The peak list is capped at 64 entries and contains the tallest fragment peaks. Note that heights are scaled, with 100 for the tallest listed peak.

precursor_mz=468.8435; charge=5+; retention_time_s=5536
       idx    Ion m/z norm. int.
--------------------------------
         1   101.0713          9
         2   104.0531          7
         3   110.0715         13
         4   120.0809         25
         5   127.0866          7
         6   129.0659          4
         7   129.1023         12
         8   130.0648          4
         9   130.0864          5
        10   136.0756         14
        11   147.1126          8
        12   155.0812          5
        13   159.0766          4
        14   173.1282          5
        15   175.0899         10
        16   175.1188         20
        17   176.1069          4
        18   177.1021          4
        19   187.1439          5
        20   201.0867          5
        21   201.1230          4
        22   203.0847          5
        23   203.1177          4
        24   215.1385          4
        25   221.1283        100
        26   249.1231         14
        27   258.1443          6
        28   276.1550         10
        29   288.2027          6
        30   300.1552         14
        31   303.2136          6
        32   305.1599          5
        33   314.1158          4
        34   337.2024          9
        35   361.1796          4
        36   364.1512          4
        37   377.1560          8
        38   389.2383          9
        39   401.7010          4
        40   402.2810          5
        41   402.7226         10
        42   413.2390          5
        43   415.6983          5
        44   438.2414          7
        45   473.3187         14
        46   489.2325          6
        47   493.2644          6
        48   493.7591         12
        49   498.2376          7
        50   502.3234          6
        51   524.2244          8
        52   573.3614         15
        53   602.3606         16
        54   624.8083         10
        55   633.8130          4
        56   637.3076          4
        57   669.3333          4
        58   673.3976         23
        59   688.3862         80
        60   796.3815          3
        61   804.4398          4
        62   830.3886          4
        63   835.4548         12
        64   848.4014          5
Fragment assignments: 175.12 y1 +R, 303.21 y2 +K, 402.28 y3 +V, 473.32 y4 +A, 602.36 y5 +E, 673.40 y6 +A, 337.20 y6^2, 804.44 y7 +M, 402.72 y7^2, 438.24 y8^2 +A, 201.09 b2 +EA, 848.40 b7, 498.24 b8^2 +F, 633.81 b11^2 +ITG, 669.33 b12^2 +A, 493.26 y9-H2O^2, 493.76 y9-NH3^2, 830.39 b7-H2O, 415.70 b7-H2O^2, 489.23 b8-H2O^2, 624.81 b11-H2O^2, 300.16 int(EAV), 101.07 imm Q, 104.05 imm M, 110.07 imm H, 120.08 imm F
Peptide matches: {"EAPREQHFITGAQAMAEAVKR": "99%"}
Mods: none
Formula: C100H162N32O31S
Calculated mass: 2339.1804 Da
Error: +0.3 ppm
Explained intensity: 38%
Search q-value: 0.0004

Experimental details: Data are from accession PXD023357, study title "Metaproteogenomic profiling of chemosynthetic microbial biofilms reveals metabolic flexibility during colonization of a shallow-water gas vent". The sample: organism: microbial mat metagenome (Epsilon- and Gammaproteobacteria); material: filamentous microbial biofilm; setting: shallow-water marine gas vent, about 3 m depth; extract: total protein, Laemmli buffer and urea, in-gel trypsin digest; method: label-free nanoLC-MS/MS, C18, Q Exactive HF, data-dependent acquisition. The proteins had been digested by trypsin.